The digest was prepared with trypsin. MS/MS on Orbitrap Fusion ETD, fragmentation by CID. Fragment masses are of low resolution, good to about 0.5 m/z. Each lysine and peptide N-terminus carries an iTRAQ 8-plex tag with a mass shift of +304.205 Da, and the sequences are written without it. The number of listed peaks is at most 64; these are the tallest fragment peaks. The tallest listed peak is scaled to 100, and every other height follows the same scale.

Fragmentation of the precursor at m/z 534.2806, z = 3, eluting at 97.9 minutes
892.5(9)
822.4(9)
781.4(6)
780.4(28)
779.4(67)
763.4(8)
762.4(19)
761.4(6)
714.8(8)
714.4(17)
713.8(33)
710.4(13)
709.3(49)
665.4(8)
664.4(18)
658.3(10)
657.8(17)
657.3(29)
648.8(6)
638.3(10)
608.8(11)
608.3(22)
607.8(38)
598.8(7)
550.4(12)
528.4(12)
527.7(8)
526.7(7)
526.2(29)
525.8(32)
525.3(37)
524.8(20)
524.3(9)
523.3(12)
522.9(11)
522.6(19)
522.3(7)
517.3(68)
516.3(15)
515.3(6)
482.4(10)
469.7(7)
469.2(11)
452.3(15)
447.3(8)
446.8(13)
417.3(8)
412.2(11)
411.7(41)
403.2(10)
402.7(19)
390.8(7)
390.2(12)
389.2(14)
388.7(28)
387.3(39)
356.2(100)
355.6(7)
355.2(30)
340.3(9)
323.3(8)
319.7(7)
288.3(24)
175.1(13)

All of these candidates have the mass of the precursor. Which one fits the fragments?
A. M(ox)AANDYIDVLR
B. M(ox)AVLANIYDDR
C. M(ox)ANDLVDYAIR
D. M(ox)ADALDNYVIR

D, M(ox)ADALDNYVIR. In terms of matched b and y ions, the counts are 6 for A, 3 for B, 6 for C and 15 for D.

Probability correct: 0.99
Fragment matches: y1 = 175.1 | y2 = 288.3 | b3++ = 319.7 | b4++ = 355.2 | y3 = 387.3 | b5-H2O++ = 402.7 | b5++ = 411.7 | y7++ = 446.8 | b1 = 452.3 | b6++ = 469.2 | y8++ = 482.4 | b7-H2O++ = 517.3 | b2 = 523.3 | parent-H2O+++ = 528.4 | y4 = 550.4 | b8-H2O++ = 598.8 | b8++ = 607.8 | b3 = 638.3 | b9++ = 657.3 | y5 = 664.4 | y5 isotope = 665.4 | b4 = 709.3 | b4 isotope = 710.4 | b10++ = 713.8 | y6-H2O = 761.4 | y6-NH3 = 762.4 | y6-NH3 isotope = 763.4 | y6 = 779.4 | y6 isotope = 780.4 | b5 = 822.4 | y7 = 892.5